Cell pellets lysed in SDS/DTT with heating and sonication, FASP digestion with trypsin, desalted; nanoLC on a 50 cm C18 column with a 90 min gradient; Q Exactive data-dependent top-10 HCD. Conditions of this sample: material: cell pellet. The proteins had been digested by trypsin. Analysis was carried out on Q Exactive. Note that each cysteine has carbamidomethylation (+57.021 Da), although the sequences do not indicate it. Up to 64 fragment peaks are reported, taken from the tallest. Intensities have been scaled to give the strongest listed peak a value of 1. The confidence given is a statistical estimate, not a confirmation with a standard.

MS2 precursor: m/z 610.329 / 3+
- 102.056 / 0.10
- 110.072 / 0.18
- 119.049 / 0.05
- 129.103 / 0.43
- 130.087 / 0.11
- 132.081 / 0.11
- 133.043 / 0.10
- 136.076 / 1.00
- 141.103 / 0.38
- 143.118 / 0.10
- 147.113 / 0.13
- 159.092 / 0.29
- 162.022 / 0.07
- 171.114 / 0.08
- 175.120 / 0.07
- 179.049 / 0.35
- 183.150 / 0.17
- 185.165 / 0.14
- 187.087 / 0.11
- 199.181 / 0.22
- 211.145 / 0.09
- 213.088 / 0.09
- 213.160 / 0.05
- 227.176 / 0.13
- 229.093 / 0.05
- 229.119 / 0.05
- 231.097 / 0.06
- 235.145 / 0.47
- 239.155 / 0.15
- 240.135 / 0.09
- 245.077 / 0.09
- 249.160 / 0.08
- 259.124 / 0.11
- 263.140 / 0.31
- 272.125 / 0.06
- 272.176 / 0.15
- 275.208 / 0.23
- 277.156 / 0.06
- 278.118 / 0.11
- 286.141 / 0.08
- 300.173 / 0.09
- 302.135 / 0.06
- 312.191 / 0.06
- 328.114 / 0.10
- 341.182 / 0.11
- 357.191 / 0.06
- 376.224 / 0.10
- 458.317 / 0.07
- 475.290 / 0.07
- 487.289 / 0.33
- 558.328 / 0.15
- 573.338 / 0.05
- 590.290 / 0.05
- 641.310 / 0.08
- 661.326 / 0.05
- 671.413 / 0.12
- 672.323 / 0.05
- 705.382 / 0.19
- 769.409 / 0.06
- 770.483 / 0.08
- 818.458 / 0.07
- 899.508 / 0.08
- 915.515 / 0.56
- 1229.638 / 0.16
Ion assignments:
| m/z | ion |
|---|---|
| 147.113 | y1 +K |
| 275.208 | y2 +K |
| 475.290 | y4 +AE |
| 705.382 | y6 +TE |
| 818.458 | y7 +L |
| 915.515 | y8 +P |
| 558.328 | y10^2+ +TV |
| 300.173 | b2 +LW |
| 357.191 | b3 +G |
| 129.103 | y1-18 |
| 130.087 | y1-17 |
| 272.176 | a2 |
| 286.141 | internal GLD |
| 302.135 | internal TEA |
| 312.191 | internal PLT |
| 102.056 | E immonium |
| 159.092 | W immonium |
Best hit: LWGLDETVPLTEAEKK
ID confidence: near certain
Modified residues: none | Elemental formula: C83H133N19O27 | Calculated mass: 1827.9618 Da | Intensity explained: 30% | Cleavages seen: 9 of 15 | Observed mass: 1827.965 Da